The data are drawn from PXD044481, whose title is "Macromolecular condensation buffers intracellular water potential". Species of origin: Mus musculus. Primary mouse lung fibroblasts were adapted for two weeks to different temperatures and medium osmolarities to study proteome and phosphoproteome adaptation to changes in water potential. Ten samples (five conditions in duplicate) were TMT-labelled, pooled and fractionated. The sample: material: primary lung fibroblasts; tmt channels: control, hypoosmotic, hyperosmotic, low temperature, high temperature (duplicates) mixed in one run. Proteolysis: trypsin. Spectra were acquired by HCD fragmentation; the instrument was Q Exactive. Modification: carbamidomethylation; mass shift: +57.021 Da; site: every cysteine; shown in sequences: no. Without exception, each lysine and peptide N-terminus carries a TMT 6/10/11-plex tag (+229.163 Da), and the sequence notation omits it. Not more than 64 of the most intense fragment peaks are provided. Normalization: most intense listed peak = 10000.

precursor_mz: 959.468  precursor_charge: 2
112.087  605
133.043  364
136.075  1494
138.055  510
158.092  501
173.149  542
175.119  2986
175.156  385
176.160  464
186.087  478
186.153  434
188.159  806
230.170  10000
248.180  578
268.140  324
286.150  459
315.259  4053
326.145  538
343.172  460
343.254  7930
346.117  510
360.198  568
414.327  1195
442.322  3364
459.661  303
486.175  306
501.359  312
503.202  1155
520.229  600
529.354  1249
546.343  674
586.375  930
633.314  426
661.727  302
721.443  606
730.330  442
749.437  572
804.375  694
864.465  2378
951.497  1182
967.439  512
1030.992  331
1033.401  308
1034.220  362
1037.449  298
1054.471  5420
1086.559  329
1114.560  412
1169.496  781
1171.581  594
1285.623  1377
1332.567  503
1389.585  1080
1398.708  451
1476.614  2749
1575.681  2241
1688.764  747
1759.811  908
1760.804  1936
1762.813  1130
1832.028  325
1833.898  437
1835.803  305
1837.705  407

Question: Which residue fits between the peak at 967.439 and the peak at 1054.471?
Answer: The peaks are 87.032 apart, matching serine (S) with residue mass 87.032.

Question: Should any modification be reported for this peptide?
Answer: None.

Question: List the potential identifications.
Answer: LVSGYDSYGNICGQR [near certain]

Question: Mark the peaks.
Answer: 112.087 [imm(R-NH3)]; 133.043 [imm(C(cam))]; 136.075 [imm(Y)]; 158.092 [y1-NH3]; 175.119 [y1]; 186.087 [int GQ]; 230.170 [intact tag]; 286.150 [y2-NH3]; 315.259 [a1]; 343.172 [y3-NH3]; 343.254 [b1]; 346.117 [int CGQ]; 360.198 [y3]; 414.327 [a2]; 442.322 [b2]; 501.359 [a3]; 503.202 [y4-NH3]; 520.229 [y4]; 529.354 [b3]; 586.375 [b4]; 633.314 [y5]; 721.443 [a5]; 730.330 [y6-NH3]; 749.437 [b5]; 804.375 [y7]; 864.465 [b6]; 951.497 [b7]; 967.439 [y8]; 1037.449 [y9-NH3]; 1054.471 [y9]; 1086.559 [a8]; 1114.560 [b8]; 1169.496 [y10]; 1171.581 [b9]; 1285.623 [b10]; 1332.567 [y11]; 1389.585 [y12]; 1398.708 [b11]; 1476.614 [y13]; 1575.681 [y14]